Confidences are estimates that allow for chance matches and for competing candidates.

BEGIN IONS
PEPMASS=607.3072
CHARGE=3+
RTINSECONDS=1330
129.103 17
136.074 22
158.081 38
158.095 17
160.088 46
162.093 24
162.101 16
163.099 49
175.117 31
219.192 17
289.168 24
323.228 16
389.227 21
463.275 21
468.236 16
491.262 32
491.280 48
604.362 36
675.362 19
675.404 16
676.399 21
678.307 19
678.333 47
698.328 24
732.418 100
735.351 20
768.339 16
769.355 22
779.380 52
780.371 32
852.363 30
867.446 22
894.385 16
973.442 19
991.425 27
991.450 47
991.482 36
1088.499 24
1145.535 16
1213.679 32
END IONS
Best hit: [+304.2054]-GEIAGPPDTPYEGGR (very high)
Elemental formula: C72[13C]7H122N21[15N]O27
Theoretical neutral mass: 1818.9055 Da
Cleavages seen: 9 of 14
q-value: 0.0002
Taxon: Felis catus
Measured neutral mass: 1818.900 Da
Stretches of unproven order: G1-E2, P10-G14
Interpreted peaks: 732.418: b5, 779.380: y7, 491.280: b2, 678.333: y6, 991.450: y9, 604.362: b3, 175.117: y1, 1088.499: y10, 136.074: immonium Y, 463.275: a2, 973.442: y9-H2O, 158.095: y1-NH3, 675.404: b4, 894.385: y8, 1145.535: y11

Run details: The sample was taken from Felis catus. Sample conditions: time: 7 days post-infection. Proteins were subjected to digestion with trypsin. Spectra from TripleTOF 5600.